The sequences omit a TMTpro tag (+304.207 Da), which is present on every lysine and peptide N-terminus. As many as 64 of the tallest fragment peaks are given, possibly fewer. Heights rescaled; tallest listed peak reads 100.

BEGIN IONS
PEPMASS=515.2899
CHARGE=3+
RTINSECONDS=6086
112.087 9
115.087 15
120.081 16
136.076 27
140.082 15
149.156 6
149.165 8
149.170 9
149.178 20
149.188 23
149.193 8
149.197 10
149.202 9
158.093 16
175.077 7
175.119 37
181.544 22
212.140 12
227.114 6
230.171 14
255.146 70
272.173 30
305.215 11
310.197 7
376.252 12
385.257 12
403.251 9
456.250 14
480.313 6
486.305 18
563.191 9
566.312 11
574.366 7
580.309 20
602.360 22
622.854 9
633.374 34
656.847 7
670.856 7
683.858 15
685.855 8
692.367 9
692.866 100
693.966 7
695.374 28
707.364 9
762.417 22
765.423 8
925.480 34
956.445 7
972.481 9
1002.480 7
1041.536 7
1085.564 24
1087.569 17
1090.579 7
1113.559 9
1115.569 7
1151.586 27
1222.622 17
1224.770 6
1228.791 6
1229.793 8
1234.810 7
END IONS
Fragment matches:
175.12	y1 +R
272.17	y2 +P
385.26	y3 +L
486.31	y4 +T
633.37	y5 +F
762.42	y6 +E
925.48	y7 +Y
376.25	b1 +A
310.20	b3^2 +SR
456.25	b5^2 +YE
580.31	b7^2 +FT
158.09	y1-17
255.15	y2-17
1151.59	y9-17
602.36	b3-17
765.42	b4-17
1041.54	b6-17
112.09	immonium R-17
120.08	immonium F
136.08	immonium Y
305.22	cleaved tag
Proposed sequence: ASRYEFTLPR (very strong)
Molecular formula: C64[13C]7H111N17[15N]2O19
Calculated mass: 1542.8479 Da
Precursor mass error: -0.0 ppm
Bond coverage: 8 of 9
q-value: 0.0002
Source protein: Protein shisa-7 (Shisa7, Q8C3Q5)
Residues the ladder does not order: S2-R3

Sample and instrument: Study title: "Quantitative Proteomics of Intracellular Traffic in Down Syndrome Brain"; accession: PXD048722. Sample from Mus musculus. Protease used: trypsin. Instrument = Orbitrap Fusion.